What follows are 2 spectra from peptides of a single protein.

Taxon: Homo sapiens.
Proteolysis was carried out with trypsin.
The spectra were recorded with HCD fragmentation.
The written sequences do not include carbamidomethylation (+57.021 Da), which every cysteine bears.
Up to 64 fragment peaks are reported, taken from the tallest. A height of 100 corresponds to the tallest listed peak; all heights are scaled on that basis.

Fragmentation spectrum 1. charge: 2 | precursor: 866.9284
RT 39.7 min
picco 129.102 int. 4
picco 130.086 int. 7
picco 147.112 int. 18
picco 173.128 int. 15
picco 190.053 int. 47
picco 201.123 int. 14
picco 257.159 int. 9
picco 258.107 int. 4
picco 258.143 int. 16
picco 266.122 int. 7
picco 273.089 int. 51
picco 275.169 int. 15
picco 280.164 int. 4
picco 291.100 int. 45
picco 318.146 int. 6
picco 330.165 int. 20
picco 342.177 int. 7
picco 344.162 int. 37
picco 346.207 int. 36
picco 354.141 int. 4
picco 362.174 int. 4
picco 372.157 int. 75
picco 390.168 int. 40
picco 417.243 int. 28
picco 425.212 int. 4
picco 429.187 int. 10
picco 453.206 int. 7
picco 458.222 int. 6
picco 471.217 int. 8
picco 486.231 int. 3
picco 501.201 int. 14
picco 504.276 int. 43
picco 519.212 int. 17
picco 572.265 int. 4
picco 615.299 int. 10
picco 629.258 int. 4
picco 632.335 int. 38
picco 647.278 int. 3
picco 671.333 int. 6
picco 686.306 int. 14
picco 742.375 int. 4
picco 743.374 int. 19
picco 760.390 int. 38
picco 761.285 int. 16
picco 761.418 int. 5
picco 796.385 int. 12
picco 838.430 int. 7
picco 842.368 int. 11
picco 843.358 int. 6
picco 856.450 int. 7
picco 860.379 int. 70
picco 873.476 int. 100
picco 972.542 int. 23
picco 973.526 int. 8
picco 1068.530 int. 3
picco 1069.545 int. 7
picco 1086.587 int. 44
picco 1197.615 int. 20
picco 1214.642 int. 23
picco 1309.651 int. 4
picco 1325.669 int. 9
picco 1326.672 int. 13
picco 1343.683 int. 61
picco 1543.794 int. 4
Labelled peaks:
147.112  y1
275.169  y2
346.207  y3
417.243  y4
504.276  y5
632.335  y6
760.390  y7
873.476  y8
972.542  y9
1086.587  y10
1214.642  y11
1343.683  y12
1543.794  y14
190.053  b1
291.100  b2
390.168  b3
519.212  b4
860.379  b7
129.102  y1-H2O
130.086  y1-NH3
257.159  y2-H2O
258.143  y2-NH3
742.375  y7-H2O
856.450  y8-NH3
1197.615  y11-NH3
1325.669  y12-H2O
1326.672  y12-NH3
273.089  b2-H2O
372.157  b3-H2O
501.201  b4-H2O
629.258  b5-H2O
796.385  b7-CH4SO
842.368  b7-H2O
843.358  b7-NH3
362.174  a3
173.128  internal-TV-CO
201.123  internal-TV
258.107  internal-EQ
330.165  internal-TVE
342.177  internal-QNV
458.222  internal-TVEQ
471.217  internal-VEQN
Candidates: {"(ac)-M(ox)TVEQNVLQQSAAQK": "99%"}

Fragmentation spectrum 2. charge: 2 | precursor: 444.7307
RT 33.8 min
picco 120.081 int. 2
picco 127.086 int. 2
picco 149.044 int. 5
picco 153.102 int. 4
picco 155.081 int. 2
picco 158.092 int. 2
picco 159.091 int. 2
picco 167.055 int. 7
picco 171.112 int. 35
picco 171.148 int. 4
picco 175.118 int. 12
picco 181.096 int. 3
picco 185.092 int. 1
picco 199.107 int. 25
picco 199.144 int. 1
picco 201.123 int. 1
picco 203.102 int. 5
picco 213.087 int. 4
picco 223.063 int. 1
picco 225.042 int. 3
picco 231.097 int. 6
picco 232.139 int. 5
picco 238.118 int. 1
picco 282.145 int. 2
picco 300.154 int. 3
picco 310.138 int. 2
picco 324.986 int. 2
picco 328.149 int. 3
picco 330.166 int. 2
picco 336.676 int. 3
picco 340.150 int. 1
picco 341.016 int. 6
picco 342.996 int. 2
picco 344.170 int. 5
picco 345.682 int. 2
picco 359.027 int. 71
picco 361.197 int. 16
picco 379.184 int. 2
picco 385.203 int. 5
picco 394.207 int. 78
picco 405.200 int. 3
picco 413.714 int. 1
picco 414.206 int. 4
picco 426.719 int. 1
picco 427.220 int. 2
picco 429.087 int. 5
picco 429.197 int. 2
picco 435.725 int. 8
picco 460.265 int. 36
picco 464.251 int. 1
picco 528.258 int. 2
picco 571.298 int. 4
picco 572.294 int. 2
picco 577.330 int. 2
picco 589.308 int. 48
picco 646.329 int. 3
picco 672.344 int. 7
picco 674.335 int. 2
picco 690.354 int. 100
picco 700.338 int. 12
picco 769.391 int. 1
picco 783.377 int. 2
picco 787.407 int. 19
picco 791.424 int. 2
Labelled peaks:
175.118  y1
361.197  y2
460.265  y3
589.308  y4
690.354  y5
345.682  y5^2
787.407  y6
394.207  y6^2
199.107  b2
300.154  b3
429.197  b4
158.092  y1-NH3
344.170  y2-NH3
571.298  y4-H2O
672.344  y5-H2O
336.676  y5-H2O^2
769.391  y6-H2O
385.203  y6-H2O^2
181.096  b2-H2O
282.145  b3-H2O
171.112  a2
435.725  p-H2O^2
203.102  internal-TE-CO
213.087  internal-TE-H2O
231.097  internal-TE
310.138  internal-PTE-H2O
328.149  internal-PTE
330.166  internal-TEV
427.220  internal-PTEV
159.091  W immonium
Candidates: {"TPTEVWR": "99%"}

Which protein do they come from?
Ubiquitin carboxyl-terminal hydrolase 25 (USP25, Q9UHP3).

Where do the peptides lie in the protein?
MTVEQNVLQQSAAQK (1-15), TPTEVWR (147-153).

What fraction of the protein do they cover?
Coverage by residue: 22 of 1055 (2%).